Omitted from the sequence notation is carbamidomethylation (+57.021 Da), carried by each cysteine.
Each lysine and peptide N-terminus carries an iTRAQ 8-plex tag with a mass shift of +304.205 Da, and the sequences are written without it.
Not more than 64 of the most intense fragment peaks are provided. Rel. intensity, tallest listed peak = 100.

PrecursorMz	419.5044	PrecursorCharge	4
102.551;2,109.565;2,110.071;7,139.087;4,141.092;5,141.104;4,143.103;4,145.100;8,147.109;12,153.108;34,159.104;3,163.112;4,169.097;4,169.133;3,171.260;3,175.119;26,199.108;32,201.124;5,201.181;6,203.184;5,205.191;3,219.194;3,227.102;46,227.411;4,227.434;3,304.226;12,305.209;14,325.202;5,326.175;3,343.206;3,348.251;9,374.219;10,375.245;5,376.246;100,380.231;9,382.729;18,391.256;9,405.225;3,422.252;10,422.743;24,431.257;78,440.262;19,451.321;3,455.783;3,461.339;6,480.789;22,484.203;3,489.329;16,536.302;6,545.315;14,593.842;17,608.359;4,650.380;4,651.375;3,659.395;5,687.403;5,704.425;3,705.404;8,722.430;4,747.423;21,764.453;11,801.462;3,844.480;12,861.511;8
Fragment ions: 376.25 is b1+, 431.26 is y8++, 227.10 is int PE, 199.11 is int PE-CO, 175.12 is y1+, 422.74 is y8-NH3++, 480.79 is y9++, 747.42 is y7-NH3+, 440.26 is y4+, 382.73 is y7++, 593.84 is y11++, 489.33 is b2+, 545.32 is y10++, 844.48 is y8-NH3+, 764.45 is y7+, 422.25 is y4-H2O+, 374.22 is y7-NH3++, 348.25 is a1+, 861.51 is y8+, 461.34 is a2+, 536.30 is y10-H2O++, 650.38 is y12++, 169.10 is int PA, 343.21 is y3+
Putative IDs:
- ALPEVPPARPPAR, 99%
Chemical formula: C69[13C]7H127N22[15N]O19
Bonds covered: 9 of 12
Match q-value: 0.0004
Protein: Leiomodin-1 (LMOD1, A0A452DU46)
Protein's organism: Capra hircus
Measured neutral mass: 1673.988 Da
Residues the ladder does not order: P7-R9, P11-A12

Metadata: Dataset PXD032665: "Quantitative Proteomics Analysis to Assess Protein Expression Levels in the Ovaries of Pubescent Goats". This one is from Capra hircus. Sample conditions: strain: Anhui white goat; material: ovary; itraq mix: prepubertal and pubertal ovaries. Peptides were generated by digestion with trypsin. The instrument used was Q Exactive HF.